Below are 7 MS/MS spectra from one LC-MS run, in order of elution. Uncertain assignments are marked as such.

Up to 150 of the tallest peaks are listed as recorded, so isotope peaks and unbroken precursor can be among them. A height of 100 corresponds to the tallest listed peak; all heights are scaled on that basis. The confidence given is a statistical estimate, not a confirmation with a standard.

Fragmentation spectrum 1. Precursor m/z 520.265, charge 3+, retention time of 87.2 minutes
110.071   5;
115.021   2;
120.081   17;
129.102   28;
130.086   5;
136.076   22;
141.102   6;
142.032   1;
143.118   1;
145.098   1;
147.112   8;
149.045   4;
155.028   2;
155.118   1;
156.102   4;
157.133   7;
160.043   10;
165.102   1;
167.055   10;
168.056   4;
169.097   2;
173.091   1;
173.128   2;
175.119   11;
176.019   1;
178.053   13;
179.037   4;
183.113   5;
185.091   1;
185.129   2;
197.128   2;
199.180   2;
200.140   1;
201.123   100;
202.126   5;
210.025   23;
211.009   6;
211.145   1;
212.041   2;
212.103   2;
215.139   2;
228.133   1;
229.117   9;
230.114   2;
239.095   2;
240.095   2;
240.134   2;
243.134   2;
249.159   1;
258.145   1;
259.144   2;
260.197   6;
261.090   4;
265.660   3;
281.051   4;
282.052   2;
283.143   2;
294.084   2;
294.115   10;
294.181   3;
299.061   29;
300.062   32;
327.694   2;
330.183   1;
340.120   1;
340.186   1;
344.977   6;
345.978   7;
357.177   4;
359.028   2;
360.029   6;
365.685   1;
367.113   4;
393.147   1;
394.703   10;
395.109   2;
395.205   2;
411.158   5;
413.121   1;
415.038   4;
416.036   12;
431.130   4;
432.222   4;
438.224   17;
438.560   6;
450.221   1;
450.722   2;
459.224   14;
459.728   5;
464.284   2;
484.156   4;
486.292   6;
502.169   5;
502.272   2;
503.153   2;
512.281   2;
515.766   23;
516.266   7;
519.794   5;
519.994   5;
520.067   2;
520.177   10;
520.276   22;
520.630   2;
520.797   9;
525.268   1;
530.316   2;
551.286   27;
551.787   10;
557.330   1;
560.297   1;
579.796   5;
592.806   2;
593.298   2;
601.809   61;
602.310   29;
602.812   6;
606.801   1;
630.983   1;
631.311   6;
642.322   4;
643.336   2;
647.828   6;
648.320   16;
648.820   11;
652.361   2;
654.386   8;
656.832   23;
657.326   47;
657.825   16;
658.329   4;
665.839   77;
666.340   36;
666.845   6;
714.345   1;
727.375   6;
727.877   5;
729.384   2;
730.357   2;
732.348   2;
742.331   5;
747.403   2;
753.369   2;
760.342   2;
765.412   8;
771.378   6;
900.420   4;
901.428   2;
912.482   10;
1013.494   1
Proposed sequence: DIQTALEEEQRAR (99%)
Mods: none
Calculated mass: 1557.7747 Da
Explained intensity: 48%
Precursor neutral mass: 1557.773 Da
What each peak is:
- internal TA-28, 145.098
- internal AL-28, 157.133
- internal TA, 173.091
- y1, 175.119
- internal AL, 185.129
- a2, 201.123
- a2 M+1, 202.126
- internal QT-18, 212.103
- internal LE-28, 215.139
- b2, 229.117
- internal QT, 230.114
- internal LE, 243.134
- y4(2+), 265.660
- y5(2+), 330.183
- b3, 357.177
- y6(2+), 394.703
- y6(2+) M+1, 395.205
- y7-18(2+), 450.221
- y7(2+), 459.224
- y7(2+) M+1, 459.728
- y8(2+), 515.766
- y8(2+) M+1, 516.266
- y4, 530.316
- y9(2+), 551.286
- y9(2+) M+1, 551.787
- y10-18(2+), 592.806
- y10-17(2+), 593.298
- y10(2+), 601.809
- y10(2+) M+1, 602.310
- y10(2+) M+2, 602.812
- b11-18(2+), 648.320
- b11-18(2+) M+1, 648.820
- y11-18(2+), 656.832
- b11(2+), 657.326
- b11(2+) M+1, 657.825
- b11(2+) M+2, 658.329
- y11(2+), 665.839
- b7-18, 753.369
- b8, 900.420
- b8 M+1, 901.428
- y8-17, 1013.494
Probable second peptide in the scan: KFVSDGIFK/2 at m/z 520.79, with y1 147.112, y2 294.181, y4 464.284, y6 666.340, b7 747.403, y7 765.412, y8 912.482

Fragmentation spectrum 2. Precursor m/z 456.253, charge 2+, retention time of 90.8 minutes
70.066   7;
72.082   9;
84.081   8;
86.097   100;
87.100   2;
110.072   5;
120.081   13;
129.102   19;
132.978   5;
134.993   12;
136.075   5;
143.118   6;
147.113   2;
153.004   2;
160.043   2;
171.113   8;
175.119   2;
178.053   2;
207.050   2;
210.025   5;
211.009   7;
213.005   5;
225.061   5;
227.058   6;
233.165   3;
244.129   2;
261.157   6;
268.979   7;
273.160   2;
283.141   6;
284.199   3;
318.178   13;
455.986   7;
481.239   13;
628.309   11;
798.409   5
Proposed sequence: LGLFYGNK (99%)
Mods: none
Calculated mass: 910.4913 Da
Explained intensity: 69%
Precursor neutral mass: 910.491 Da
What each peak is:
- imm. K-17, 84.081
- imm. L/I, 86.097
- imm. L/I M+1, 87.100
- imm. F, 120.081
- y1-18, 129.102
- imm. Y, 136.075
- a2, 143.118
- y1, 147.113
- b2, 171.113
- y2-17, 244.129
- y2, 261.157
- b3, 284.199
- y3, 318.178
- y4, 481.239
- y5, 628.309
- y7, 798.409

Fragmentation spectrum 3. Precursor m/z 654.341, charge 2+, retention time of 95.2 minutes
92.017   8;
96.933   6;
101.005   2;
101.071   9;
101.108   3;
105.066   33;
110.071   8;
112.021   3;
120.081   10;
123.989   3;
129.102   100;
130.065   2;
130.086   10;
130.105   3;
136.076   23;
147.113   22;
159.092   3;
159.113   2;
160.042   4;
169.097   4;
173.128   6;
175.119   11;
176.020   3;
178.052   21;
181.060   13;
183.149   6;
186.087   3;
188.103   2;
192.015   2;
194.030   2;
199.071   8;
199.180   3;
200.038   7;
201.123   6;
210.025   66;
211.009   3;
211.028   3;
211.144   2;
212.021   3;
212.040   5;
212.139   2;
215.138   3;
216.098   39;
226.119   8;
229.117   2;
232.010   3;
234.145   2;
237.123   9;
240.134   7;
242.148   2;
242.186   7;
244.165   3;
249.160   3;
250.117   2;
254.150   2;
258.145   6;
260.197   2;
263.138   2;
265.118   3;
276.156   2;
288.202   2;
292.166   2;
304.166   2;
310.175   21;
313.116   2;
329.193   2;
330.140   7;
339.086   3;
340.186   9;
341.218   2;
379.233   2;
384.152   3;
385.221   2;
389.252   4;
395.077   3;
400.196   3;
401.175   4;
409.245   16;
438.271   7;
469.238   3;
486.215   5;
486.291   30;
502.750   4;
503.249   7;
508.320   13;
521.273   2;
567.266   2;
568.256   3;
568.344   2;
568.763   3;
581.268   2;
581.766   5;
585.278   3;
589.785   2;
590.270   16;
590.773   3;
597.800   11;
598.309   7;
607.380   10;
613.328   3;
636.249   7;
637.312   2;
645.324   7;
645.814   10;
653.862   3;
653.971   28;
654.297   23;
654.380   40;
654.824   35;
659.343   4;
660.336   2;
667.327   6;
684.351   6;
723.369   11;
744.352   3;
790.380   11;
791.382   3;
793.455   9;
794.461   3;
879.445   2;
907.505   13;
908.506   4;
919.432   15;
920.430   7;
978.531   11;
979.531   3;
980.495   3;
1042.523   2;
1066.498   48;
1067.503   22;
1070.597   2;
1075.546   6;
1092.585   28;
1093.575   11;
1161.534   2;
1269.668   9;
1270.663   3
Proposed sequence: SQNANWVVVYK (99%)
Mods: none
Calculated mass: 1306.6670 Da
Explained intensity: 31%
Precursor neutral mass: 1306.667 Da
What each peak is:
- imm. Q, 101.071
- imm. K, 101.108
- y1-18, 129.102
- y1-17, 130.086
- y1-18 M+1, 130.105
- imm. Y, 136.076
- y1, 147.113
- imm. W, 159.092
- a2, 188.103
- b2-17, 199.071
- b2, 216.098
- y2-18, 292.166
- y2, 310.175
- b3-17, 313.116
- b3, 330.140
- b4-17, 384.152
- internal WVV, 385.221
- internal NWV, 400.196
- b4, 401.175
- y3, 409.245
- y5, 607.380
- y6, 793.455
- y6 M+1, 794.461
- y7, 907.505
- y7 M+1, 908.506
- y8, 978.531
- y8 M+1, 979.531
- b9-18, 980.495
- y9-17, 1075.546
- y9, 1092.585

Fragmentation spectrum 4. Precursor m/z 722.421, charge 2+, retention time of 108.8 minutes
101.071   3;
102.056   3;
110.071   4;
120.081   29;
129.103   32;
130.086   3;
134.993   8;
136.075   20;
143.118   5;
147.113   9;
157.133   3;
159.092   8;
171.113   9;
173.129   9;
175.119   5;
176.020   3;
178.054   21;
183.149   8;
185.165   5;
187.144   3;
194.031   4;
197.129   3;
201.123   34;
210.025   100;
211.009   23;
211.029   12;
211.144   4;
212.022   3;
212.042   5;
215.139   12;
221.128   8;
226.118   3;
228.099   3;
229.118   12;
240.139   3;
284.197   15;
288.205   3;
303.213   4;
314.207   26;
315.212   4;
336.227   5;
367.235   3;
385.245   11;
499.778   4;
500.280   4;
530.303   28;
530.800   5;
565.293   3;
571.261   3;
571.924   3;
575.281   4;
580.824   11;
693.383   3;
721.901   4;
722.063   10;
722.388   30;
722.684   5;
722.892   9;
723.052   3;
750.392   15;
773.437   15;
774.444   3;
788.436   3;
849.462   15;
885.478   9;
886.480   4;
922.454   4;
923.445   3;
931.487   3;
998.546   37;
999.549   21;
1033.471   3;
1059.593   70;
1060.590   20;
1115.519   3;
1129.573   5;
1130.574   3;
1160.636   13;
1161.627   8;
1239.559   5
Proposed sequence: GLITPIVFNADRK (99%)
Mods: none
Calculated mass: 1442.8245 Da
Explained intensity: 34%
Precursor neutral mass: 1442.827 Da
What each peak is:
- imm. F, 120.081
- y1-18, 129.103
- y1-17, 130.086
- a2, 143.118
- y1, 147.113
- b2, 171.113
- b3, 284.197
- y2, 303.213
- b4-18, 367.235
- b4, 385.245
- y9(2+), 530.303
- y9(2+) M+1, 530.800
- y10(2+), 580.824
- y6, 750.392
- y7, 849.462
- y9, 1059.593
- y9 M+1, 1060.590
- y10, 1160.636

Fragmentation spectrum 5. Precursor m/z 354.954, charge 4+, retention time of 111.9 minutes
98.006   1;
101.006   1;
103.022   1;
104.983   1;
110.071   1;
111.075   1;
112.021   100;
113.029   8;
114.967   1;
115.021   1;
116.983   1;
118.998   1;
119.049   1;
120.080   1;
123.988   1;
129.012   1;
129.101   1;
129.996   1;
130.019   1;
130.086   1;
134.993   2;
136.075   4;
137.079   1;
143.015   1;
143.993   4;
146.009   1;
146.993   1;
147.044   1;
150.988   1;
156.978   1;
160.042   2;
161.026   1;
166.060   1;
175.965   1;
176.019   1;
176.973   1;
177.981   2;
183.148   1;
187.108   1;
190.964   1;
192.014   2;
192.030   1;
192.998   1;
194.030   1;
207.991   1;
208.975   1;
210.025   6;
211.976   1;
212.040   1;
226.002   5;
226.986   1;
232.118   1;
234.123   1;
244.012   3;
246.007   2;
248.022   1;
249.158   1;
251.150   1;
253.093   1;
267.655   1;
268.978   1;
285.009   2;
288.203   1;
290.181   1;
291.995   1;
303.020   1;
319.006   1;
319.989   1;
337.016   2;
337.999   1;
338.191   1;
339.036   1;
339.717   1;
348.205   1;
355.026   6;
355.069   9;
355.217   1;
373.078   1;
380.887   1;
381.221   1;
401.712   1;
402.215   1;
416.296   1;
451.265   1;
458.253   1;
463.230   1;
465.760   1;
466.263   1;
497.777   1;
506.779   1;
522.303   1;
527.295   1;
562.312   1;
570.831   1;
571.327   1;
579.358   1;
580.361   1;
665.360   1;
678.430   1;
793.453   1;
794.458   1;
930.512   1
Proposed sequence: IYPLHDVYIRK (60%)
Precursor neutral mass: 1415.787 Da
What each peak is:
- imm. H, 110.071
- imm. H M+1, 111.075
- y1-18, 129.101
- y1-17, 130.086
- imm. Y, 136.075
- imm. Y M+1, 137.079
- a2, 249.158
- y4(2+), 290.181
- y5(2+), 339.717
- y9(3+), 380.887
- y9(3+) M+1, 381.221
- y3, 416.296
- y7(2+), 465.760
- y7(2+) M+1, 466.263
- y8(2+), 522.303
- y9-17(2+), 562.312
- y9(2+), 570.831
- y9(2+) M+1, 571.327
- y4, 579.358
- y4 M+1, 580.361
- y5, 678.430
- y6, 793.453
- y6 M+1, 794.458
- y7, 930.512

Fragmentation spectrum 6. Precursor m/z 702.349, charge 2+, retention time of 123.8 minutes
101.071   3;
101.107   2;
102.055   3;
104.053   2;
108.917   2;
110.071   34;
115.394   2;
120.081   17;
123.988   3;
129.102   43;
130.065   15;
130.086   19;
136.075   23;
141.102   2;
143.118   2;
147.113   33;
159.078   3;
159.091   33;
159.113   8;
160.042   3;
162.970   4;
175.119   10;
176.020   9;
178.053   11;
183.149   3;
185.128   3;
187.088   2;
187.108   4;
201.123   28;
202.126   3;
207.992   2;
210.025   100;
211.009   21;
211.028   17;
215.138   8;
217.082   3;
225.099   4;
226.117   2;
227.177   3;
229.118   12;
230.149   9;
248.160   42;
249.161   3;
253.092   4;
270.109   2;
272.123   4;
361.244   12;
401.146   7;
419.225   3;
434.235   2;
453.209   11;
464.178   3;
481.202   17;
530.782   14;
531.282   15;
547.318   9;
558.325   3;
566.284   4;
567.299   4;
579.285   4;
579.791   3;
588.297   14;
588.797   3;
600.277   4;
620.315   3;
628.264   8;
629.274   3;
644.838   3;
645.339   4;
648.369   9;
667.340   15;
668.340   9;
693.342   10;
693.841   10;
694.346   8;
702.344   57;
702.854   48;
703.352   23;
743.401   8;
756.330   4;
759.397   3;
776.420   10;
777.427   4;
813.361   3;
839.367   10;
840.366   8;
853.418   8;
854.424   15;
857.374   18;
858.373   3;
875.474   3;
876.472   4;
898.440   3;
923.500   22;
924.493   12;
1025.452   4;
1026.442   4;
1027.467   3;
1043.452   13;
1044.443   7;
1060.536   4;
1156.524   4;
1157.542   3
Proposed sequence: DLDHFQTWLTK (99%)
Mods: none
Calculated mass: 1402.6881 Da
Explained intensity: 57%
Protein: Spectrin beta chain (beta-Spec, Q00963)
Precursor neutral mass: 1402.683 Da
What each peak is:
- imm. Q, 101.071
- imm. K, 101.107
- imm. H, 110.071
- imm. F, 120.081
- y1-18, 129.102
- y1-17, 130.086
- y1, 147.113
- imm. W, 159.091
- a2, 201.123
- a2 M+1, 202.126
- internal LT, 215.138
- internal DH-28, 225.099
- b2, 229.118
- y2-18, 230.149
- y2, 248.160
- y2 M+1, 249.161
- internal DH, 253.092
- y3, 361.244
- a4, 453.209
- b4, 481.202
- y8(2+), 530.782
- y8(2+) M+1, 531.282
- y4, 547.318
- y9-18(2+), 579.285
- y9-18(2+) M+1, 579.791
- y9(2+), 588.297
- y9(2+) M+1, 588.797
- a5, 600.277
- b5, 628.264
- y10(2+), 644.838
- y5, 648.369
- precursor-18(2+), 693.342
- precursor-17(2+), 693.841
- precursor-17(2+) M+1, 694.346
- precursor(2+), 702.344
- b6, 756.330
- y6-17, 759.397
- y6, 776.420
- y6 M+1, 777.427
- b7-18, 839.367
- b7-18 M+1, 840.366
- b7, 857.374
- b7 M+1, 858.373
- y7, 923.500
- b8-18, 1025.452
- b8-17, 1026.442
- b8, 1043.452
- y8, 1060.536
- b9, 1156.524

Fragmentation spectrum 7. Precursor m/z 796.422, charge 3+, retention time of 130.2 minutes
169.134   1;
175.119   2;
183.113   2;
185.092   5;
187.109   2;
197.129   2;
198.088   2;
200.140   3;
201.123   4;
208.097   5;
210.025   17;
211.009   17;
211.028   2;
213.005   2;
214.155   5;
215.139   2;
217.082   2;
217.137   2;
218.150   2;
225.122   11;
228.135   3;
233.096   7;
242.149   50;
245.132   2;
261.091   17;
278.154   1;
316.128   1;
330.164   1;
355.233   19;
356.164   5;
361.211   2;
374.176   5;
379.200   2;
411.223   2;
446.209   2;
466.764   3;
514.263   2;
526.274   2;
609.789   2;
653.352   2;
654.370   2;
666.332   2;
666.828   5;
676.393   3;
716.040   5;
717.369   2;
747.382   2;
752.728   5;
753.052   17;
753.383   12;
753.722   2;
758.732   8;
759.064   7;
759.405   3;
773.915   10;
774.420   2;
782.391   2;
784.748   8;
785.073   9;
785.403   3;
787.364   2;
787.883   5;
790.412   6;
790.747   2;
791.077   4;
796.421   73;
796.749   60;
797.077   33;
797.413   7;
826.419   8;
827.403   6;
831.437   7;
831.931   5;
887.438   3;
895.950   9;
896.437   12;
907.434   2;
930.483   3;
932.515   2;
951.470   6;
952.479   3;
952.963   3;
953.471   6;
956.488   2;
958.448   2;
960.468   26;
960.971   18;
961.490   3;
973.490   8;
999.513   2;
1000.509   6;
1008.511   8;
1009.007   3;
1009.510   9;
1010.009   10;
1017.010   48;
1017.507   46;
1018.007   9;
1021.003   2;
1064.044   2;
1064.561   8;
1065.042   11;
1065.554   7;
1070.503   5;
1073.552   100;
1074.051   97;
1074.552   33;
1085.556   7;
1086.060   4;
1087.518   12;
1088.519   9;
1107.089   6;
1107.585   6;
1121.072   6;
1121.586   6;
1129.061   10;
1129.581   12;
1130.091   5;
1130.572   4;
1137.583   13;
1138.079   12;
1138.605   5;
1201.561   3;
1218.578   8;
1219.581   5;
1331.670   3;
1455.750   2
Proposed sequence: IQLLEEDLERSEERLGSATAK (99%)
Mods: none
Calculated mass: 2386.2340 Da
Explained intensity: 67%
Precursor neutral mass: 2386.244 Da
What each peak is:
- y4-17(2+), 187.109
- y2-18, 200.140
- y2-17, 201.123
- a2, 214.155
- internal SE, 217.082
- y2, 218.150
- b2-17, 225.122
- b2, 242.149
- b3, 355.233
- y9(2+), 466.764
- internal DLER, 514.263
- y19(3+), 716.040
- y13(2+), 717.369
- y14(2+), 773.915
- y14(2+) M+1, 774.420
- precursor-18(3+), 790.412
- precursor-18(3+) M+1, 790.747
- precursor-18(3+) M+2, 791.077
- precursor(3+), 796.421
- precursor(3+) M+1, 796.749
- precursor(3+) M+2, 797.077
- precursor(3+) M+3, 797.413
- y15(2+), 831.437
- y15(2+) M+1, 831.931
- y16-17(2+), 887.438
- y16(2+), 895.950
- y9, 932.515
- y17-18(2+), 951.470
- y17(2+), 960.468
- y17(2+) M+1, 960.971
- b17(2+), 999.513
- y18-17(2+), 1008.511
- y18-17(2+) M+1, 1009.007
- y18(2+), 1017.010
- y18(2+) M+1, 1017.507
- y18(2+) M+2, 1018.007
- y19-18(2+), 1064.561
- y19-17(2+), 1065.042
- y19(2+), 1073.552
- y19(2+) M+1, 1074.051
- y19(2+) M+2, 1074.552
- b19(2+), 1085.556
- b19(2+) M+1, 1086.060
- b20(2+), 1121.072
- y20-17(2+), 1129.061
- y20(2+), 1137.583
- y20(2+) M+1, 1138.079
- b12, 1455.750

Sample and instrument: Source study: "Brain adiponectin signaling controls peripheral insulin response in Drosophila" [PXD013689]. Organism: Drosophila melanogaster. Conditions of this sample: material: whole larvae lysate; extract: anti-Myc immunoprecipitation. enzyme=trypsin. Data were collected on Q Exactive.